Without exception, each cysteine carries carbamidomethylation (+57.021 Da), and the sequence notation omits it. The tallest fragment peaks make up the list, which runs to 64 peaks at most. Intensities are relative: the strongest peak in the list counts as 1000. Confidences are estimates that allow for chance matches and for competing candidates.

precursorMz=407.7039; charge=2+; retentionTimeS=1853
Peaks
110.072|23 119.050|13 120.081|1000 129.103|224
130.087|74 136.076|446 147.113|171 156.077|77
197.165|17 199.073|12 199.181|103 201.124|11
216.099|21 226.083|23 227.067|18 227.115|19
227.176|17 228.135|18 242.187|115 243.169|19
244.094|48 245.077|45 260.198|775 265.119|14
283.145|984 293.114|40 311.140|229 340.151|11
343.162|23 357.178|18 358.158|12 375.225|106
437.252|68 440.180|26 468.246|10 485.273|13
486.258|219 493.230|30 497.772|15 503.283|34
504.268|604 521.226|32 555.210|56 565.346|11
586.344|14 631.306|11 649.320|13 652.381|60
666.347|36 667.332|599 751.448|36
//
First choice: FYQ[+0.9840]DLK
Conf.: 0.99
PTMs: deamidation on Q3
Formula: C39H55N7O12
Precursor error: +2.9 ppm
Measured neutral mass: 813.393 Da
Residues whose order the peaks leave open: none
Ions assigned:
y1+ 147.113
y2+ 260.198
y3+ 375.225
y4+ 504.268
y5+ 667.332
b2+ 311.140
b3+ 440.180
b4+ 555.210
y1-H2O+ 129.103
y1-NH3+ 130.087
y2-H2O+ 242.187
y2-NH3+ 243.169
y4-H2O+ 486.258
y5-H2O+ 649.320
a2+ 283.145
Q[+0.9840]D internal 245.077
YQ[+0.9840]-CO internal 265.119
YQ[+0.9840] internal 293.114
YQ[+0.9840]DL internal 521.226
imm F 120.081
imm Y 136.076

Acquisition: Sample from Homo sapiens. Proteolysis: trypsin. Fragmentation by HCD.